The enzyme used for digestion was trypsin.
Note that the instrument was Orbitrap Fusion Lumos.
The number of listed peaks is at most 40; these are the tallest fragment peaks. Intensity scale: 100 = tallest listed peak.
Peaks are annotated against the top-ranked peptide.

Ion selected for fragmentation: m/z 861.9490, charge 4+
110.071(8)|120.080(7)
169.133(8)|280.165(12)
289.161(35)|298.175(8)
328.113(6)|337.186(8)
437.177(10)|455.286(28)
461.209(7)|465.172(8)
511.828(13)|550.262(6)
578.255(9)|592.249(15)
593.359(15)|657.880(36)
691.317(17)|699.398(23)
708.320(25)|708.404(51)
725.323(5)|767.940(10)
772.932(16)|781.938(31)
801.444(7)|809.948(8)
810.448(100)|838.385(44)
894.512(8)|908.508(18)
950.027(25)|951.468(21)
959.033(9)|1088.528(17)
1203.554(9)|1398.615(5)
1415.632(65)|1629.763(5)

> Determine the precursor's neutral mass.
3443.767 Da. Working: subtract the proton mass 1.00728 from the m/z, then multiply by 4.

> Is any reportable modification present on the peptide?
Reportable modification: yes; a TMTpro tag on the N-terminus and a TMTpro tag on K1.

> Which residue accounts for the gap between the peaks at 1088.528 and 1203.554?
It works out to 115.026, which fits aspartate (D) (residue mass 115.027).

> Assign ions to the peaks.
imm(H) = 110.071 | imm(F) = 120.080 | int PVT-H2O = 280.165 | y2 = 289.161 | int PVT = 298.175 | int PDD = 328.113 | b3^2+ = 455.286 | y4 = 461.209 | int PDDH = 465.172 | b4^2+ = 511.828 | int PDDHL = 578.255 | y5 = 592.249 | b5^2+ = 593.359 | b6^2+ = 657.880 | y6 = 691.317 | b7-H2O^2+ = 699.398 | y12^2+ = 708.320 | b7^2+ = 708.404 | int PDDHLF = 725.323 | b8-H2O^2+ = 772.932 | b8^2+ = 781.938 | b9-H2O^2+ = 801.444 | b9^2+ = 810.448 | y7 = 838.385 | b11^2+ = 908.508 | b12-H2O^2+ = 950.027 | y8 = 951.468 | b12^2+ = 959.033 | y9 = 1088.528 | y10 = 1203.554 | y12-NH3 = 1398.615 | y12 = 1415.632 | y14 = 1629.763

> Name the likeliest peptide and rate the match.
#1 [+304.2071]-K[+304.2071]GDIYETFGPVTIPDDHLFVMGDNR | 99%

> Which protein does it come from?
Signal peptidase I (lepB, Q6MPK1), residues 184 to 208.